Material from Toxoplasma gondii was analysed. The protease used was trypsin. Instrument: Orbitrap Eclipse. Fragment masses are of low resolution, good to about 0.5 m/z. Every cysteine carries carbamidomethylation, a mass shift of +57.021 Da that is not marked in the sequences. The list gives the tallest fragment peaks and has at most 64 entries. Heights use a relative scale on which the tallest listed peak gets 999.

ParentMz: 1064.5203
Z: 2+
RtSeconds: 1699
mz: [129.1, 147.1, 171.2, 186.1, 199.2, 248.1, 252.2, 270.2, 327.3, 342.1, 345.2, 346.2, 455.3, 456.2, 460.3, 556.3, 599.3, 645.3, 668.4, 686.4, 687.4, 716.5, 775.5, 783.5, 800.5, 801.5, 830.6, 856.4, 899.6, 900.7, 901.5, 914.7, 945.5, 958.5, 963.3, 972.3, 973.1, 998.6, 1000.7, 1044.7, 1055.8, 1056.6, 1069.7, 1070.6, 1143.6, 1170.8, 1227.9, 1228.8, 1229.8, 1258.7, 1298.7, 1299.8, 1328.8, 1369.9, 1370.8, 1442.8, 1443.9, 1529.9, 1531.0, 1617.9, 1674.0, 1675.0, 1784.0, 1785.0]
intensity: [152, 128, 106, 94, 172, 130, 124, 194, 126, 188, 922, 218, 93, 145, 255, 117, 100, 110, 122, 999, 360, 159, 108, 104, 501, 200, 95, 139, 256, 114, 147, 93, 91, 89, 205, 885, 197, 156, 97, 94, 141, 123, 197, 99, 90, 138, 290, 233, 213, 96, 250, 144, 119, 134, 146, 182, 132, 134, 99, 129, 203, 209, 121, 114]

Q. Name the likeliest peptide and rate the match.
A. GKPTAGSCAAGTAVVNPEDPTK [confident, 99%]

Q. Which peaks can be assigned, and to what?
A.
686.4 y6
345.2 y3
972.3 y20^2
800.5 y7
687.4 y6+i
1227.9 y12
899.6 y8
460.3 y4
1298.7 y13
1228.8 y12+i
1675.0 y17+i
1674.0 y17
801.5 y7+i
1069.7 y10
1442.8 b16
998.6 y9
901.5 b10
1299.8 y13+i
1055.8 p-H2O^2
1170.8 y11
1369.9 y14
1529.9 y15
1443.9 b16+i
147.1 y1
327.3 y3-H2O
668.4 y6-H2O
1784.0 b19
1328.8 b15
900.7 y8+i
1785.0 b19+i
783.5 y7-NH3
599.3 b7
1531.0 y15+i
1070.6 y10+i
830.6 b9
186.1 b2
914.7 y19-H2O^2
455.3 b5
958.5 b11